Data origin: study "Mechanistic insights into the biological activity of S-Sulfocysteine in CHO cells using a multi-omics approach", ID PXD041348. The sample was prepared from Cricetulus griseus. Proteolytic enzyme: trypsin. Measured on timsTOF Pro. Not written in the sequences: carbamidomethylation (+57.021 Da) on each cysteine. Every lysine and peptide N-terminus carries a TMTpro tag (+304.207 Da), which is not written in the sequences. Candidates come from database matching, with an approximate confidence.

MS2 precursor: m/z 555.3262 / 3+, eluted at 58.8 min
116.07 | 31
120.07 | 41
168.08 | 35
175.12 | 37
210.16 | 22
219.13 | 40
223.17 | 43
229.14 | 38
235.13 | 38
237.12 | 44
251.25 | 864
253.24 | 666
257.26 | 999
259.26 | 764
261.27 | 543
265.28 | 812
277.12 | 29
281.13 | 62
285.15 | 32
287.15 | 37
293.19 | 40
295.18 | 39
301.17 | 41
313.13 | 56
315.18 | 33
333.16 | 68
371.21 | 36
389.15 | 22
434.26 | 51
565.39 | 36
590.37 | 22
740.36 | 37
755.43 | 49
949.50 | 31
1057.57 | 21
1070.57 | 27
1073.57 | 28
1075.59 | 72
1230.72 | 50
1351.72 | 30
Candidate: EPSNPDRLK [toss-up]
Precursor neutral mass: 1662.957 Da
What each peak is: 434.26 (b1+) | 1230.72 (y8+)